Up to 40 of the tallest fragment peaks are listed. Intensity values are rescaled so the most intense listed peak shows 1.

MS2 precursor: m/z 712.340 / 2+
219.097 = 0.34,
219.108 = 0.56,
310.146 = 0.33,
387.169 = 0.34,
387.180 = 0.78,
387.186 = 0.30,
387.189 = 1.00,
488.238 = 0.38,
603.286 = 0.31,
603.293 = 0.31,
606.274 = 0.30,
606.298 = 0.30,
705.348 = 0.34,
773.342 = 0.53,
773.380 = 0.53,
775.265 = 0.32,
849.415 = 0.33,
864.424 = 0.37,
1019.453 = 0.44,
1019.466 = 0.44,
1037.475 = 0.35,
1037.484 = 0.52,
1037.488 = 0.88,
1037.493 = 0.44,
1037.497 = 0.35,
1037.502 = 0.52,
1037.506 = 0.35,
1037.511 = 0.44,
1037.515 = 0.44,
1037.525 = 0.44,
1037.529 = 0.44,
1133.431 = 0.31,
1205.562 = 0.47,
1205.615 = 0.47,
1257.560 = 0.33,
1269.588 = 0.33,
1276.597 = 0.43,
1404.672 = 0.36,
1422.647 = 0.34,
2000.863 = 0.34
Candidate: VPPDPAQSGSTPAAE
Confidence in the match: fairly high, 90%
Theoretical neutral mass: 1422.6627 Da
Explained intensity: 23%
Bond coverage: 6 of 14
From protein: Integral membrane protein DGCR2/IDD (DGCR2, P98153)
Protein's organism: Homo sapiens
Measured neutral mass: 1422.665 Da
Assigned peaks: 219.097 [y2]; 387.186 [y4]; 488.238 [y5]; 705.348 [b7]; 849.415 [b9]; 1019.466 [b11-H2O]; 1037.488 [b11]; 1205.562 [b13]; 1276.597 [b14]

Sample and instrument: The sample comes from Homo sapiens. Sample details: run type: fraction series; strain: IHW09031; material: HLA-homozygous B lymphoblastoid cells; medium: RPMI with 15% fetal bovine serum and sodium pyruvate; extract: HLA-DQ-bound peptides (SPVL3 antibody affinity eluate); fraction: RP-HPLC fraction 16. No enzymatic digestion preceded the measurement of these peptides. Tandem mass spectra were obtained on TripleTOF 5600.